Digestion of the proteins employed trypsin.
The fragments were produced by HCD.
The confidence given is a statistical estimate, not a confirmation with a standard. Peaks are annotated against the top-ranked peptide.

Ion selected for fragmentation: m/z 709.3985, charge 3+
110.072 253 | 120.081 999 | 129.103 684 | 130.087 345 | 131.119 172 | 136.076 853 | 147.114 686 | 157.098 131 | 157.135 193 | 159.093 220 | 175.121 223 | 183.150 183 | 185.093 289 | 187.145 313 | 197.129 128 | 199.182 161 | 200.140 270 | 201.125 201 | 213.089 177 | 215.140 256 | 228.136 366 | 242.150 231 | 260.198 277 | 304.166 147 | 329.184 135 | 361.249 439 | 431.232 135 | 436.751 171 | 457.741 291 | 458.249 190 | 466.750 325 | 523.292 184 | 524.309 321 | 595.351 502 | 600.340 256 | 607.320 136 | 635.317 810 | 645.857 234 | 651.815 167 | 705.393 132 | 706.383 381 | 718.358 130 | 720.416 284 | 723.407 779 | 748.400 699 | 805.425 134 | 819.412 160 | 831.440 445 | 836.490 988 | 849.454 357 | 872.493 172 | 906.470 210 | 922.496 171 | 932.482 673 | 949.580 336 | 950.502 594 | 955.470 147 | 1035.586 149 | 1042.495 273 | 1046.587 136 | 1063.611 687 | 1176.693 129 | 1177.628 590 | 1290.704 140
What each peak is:
| m/z | ion |
|---|---|
| 147.114 | y1 |
| 260.198 | y2 |
| 361.249 | y3 |
| 524.309 | y4 |
| 595.351 | y5 |
| 723.407 | y6 |
| 836.490 | y7 |
| 949.580 | y8 |
| 1063.611 | y9 |
| 1176.693 | y10 |
| 635.317 | b5 |
| 748.400 | b6 |
| 849.454 | b7 |
| 950.502 | b8 |
| 1177.628 | b10 |
| 1290.704 | b11 |
| 645.857 | b11++ |
| 129.103 | y1-H2O |
| 130.087 | y1-NH3 |
| 705.393 | y6-H2O |
| 706.383 | y6-NH3 |
| 1046.587 | y9-NH3 |
| 831.440 | b7-H2O |
| 932.482 | b8-H2O |
| 466.750 | b8-H2O++ |
| 523.292 | b9-H2O++ |
| 607.320 | a5 |
| 187.145 | int IT-CO |
| 197.129 | int IT-H2O |
| 200.140 | int LN-CO |
| 215.140 | int IT |
| 228.136 | int LN |
| 242.150 | int LQ |
| 329.184 | int TLN |
| 136.076 | imm(Y) |
Ranked matches:
  LRDSYITTLNLLQAYTLK [very strong]
Modifications: none
Mass error: -2.2 ppm
Explained intensity: 70%
Cleavages seen: 13 of 17
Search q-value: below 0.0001
Order taken from the database: L1-Y5